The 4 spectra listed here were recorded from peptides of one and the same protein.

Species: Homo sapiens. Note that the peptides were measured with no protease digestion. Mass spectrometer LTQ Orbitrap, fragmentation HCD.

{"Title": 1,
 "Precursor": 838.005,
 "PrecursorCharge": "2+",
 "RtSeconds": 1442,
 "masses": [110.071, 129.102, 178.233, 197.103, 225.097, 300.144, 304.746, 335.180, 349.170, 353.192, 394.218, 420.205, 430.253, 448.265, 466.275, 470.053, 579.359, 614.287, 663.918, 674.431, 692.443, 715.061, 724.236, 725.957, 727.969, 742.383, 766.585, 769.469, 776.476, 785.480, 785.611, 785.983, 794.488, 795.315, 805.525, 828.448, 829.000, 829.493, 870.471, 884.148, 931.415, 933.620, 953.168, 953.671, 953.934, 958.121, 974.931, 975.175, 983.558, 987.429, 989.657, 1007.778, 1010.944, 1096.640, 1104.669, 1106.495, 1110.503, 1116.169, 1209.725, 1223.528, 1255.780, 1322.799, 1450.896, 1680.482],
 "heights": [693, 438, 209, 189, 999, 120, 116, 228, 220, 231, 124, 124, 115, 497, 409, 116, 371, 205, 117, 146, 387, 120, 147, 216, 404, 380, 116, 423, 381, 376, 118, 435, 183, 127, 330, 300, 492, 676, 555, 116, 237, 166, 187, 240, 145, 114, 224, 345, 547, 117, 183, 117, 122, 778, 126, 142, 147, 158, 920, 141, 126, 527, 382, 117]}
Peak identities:
| m/z | ion |
|---|---|
| 349.17 | y3 |
| 420.21 | y4 |
| 614.29 | y6 |
| 742.38 | y7 |
| 870.47 | y8 |
| 983.56 | y9 |
| 1096.64 | y10 |
| 1209.73 | y11 |
| 1322.80 | y12 |
| 1450.90 | y13 |
| 725.96 | y13²⁺ |
| 769.47 | y14²⁺ |
| 225.10 | b2 |
| 353.19 | b3 |
| 466.28 | b4 |
| 579.36 | b5 |
| 692.44 | b6 |
| 805.53 | b7 |
| 933.62 | b8 |
| 663.92 | b12²⁺ |
| 727.97 | b13²⁺ |
| 785.48 | b14²⁺ |
| 335.18 | b3-H2O |
| 448.27 | b4-H2O |
| 674.43 | b6-H2O |
| 776.48 | b14-H2O²⁺ |
| 197.10 | a2 |
| 829.00 | precursor-H2O²⁺ |
| 829.49 | precursor-NH3²⁺ |
| 394.22 | KGHA internal |
| 110.07 | imm. H |
| 785.98 | b14²⁺ M+1 |
Leading candidate: HSKIIIIKKGHAKDS (99%)

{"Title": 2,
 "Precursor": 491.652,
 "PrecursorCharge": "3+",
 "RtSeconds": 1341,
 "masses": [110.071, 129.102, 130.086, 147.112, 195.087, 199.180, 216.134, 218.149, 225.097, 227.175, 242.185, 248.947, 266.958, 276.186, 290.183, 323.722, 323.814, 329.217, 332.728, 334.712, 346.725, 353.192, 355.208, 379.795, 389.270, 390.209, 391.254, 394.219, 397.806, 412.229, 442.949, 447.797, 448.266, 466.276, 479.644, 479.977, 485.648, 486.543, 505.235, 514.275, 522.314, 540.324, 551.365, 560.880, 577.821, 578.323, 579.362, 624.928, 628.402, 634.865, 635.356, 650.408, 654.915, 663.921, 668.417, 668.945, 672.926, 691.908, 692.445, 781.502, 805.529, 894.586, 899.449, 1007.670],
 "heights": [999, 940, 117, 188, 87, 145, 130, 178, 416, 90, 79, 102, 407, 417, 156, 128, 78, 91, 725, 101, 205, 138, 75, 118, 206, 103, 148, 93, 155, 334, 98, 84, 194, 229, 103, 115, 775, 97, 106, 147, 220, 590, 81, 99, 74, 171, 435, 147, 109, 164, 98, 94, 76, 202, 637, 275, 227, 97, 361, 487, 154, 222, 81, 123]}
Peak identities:
| m/z | ion |
|---|---|
| 147.11 | y1 |
| 218.15 | y2 |
| 355.21 | y3 |
| 412.23 | y4 |
| 540.32 | y5 |
| 668.42 | y6 |
| 334.71 | y6²⁺ |
| 781.50 | y7 |
| 391.25 | y7²⁺ |
| 894.59 | y8 |
| 447.80 | y8²⁺ |
| 1007.67 | y9 |
| 560.88 | y10²⁺ |
| 624.93 | y11²⁺ |
| 225.10 | b2 |
| 353.19 | b3 |
| 466.28 | b4 |
| 579.36 | b5 |
| 290.18 | b5²⁺ |
| 692.45 | b6 |
| 346.73 | b6²⁺ |
| 805.53 | b7 |
| 628.40 | b11²⁺ |
| 663.92 | b12²⁺ |
| 129.10 | y1-H2O |
| 130.09 | y1-NH3 |
| 394.22 | y4-H2O |
| 448.27 | b4-H2O |
| 654.92 | b12-H2O²⁺ |
| 551.37 | a5 |
| 485.65 | precursor-H2O³⁺ |
| 195.09 | GH internal |
| 199.18 | II-CO internal |
| 216.13 | SK internal |
| 227.18 | II internal |
| 242.19 | KI internal |
| 329.22 | SKI internal |
| 110.07 | imm. H |
Leading candidate: HSKIIIIKKGHAK (99%)

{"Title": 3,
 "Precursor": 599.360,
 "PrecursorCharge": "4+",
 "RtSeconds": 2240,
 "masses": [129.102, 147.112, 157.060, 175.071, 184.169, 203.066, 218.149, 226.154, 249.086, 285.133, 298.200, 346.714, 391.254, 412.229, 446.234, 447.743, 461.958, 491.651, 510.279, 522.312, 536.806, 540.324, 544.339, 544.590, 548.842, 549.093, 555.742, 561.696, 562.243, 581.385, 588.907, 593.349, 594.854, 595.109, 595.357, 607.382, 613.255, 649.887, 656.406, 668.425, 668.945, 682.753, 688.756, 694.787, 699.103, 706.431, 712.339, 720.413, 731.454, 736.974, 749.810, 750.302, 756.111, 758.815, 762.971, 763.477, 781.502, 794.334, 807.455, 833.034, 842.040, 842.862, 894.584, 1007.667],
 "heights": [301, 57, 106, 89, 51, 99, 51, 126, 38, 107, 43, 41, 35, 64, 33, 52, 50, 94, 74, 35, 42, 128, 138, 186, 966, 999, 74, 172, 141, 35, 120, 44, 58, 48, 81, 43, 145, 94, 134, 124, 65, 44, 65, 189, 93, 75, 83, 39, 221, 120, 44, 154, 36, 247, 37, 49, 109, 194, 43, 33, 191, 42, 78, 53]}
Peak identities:
| m/z | ion |
|---|---|
| 147.11 | y1 |
| 218.15 | y2 |
| 412.23 | y4 |
| 540.32 | y5 |
| 668.43 | y6 |
| 781.50 | y7 |
| 391.25 | y7²⁺ |
| 894.58 | y8 |
| 1007.67 | y9 |
| 736.97 | y13²⁺ |
| 491.65 | y13³⁺ |
| 842.04 | y15²⁺ |
| 561.70 | y15³⁺ |
| 607.38 | y16³⁺ |
| 656.41 | y17³⁺ |
| 699.10 | y18³⁺ |
| 731.45 | y19³⁺ |
| 548.84 | y19⁴⁺ |
| 203.07 | b2 |
| 712.34 | b6 |
| 807.46 | b14²⁺ |
| 129.10 | y1-H2O |
| 833.03 | y15-H2O²⁺ |
| 175.07 | a2 |
| 594.85 | precursor-H2O⁴⁺ |
| 510.28 | PKFH internal |
| 720.41 | PKFHPL internal |
| 549.09 | y19⁴⁺ M+1 |
| 595.11 | precursor-H2O⁴⁺ M+1 |
| 595.36 | precursor-H2O⁴⁺ M+2 |
Leading candidate: SDPKFHPLHSKIIIIKKGHAK (99%)

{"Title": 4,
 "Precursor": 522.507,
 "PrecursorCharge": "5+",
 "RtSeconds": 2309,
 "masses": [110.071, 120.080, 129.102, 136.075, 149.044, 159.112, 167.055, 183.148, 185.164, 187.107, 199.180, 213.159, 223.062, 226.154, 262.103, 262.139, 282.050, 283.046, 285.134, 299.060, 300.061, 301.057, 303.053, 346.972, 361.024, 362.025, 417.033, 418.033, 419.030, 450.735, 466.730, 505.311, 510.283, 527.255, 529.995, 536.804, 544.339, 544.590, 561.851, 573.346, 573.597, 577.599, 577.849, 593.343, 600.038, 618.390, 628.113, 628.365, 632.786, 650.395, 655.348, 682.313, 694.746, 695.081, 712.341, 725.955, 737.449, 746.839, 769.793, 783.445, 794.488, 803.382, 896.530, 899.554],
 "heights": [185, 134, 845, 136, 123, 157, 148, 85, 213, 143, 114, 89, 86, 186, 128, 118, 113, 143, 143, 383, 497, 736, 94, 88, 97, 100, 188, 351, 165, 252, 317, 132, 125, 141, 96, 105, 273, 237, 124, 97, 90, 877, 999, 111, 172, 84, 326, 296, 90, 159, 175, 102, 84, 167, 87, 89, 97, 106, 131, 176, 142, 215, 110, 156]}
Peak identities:
| m/z | ion |
|---|---|
| 262.14 | y2 |
| 527.26 | y5 |
| 655.35 | y6 |
| 783.45 | y7 |
| 896.53 | y8 |
| 505.31 | y9²⁺ |
| 561.85 | y10²⁺ |
| 618.39 | y11²⁺ |
| 725.96 | y13²⁺ |
| 794.49 | y14²⁺ |
| 530.00 | y14³⁺ |
| 899.55 | y16²⁺ |
| 600.04 | y16³⁺ |
| 737.45 | y19³⁺ |
| 769.79 | y20³⁺ |
| 187.11 | b2 |
| 694.75 | b18³⁺ |
| 159.11 | a2 |
| 510.28 | PKFH internal |
| 110.07 | imm. H |
| 120.08 | imm. F |
| 695.08 | b18³⁺ M+1 |
Leading candidate: VSDPKFHPLHSKIIIIKKGHAKD (99%)

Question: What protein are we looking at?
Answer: Insulin-like growth factor-binding protein 3 (IGFBP3, P17936).

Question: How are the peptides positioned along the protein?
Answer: VSDPKFHPLHSKIIIIKKGHAKD (160-182), SDPKFHPLHSKIIIIKKGHAK (161-181), HSKIIIIKKGHAK (169-181), HSKIIIIKKGHAKDS (169-183).

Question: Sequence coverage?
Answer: The coverage comes to 24 of 291 residues, or 8%.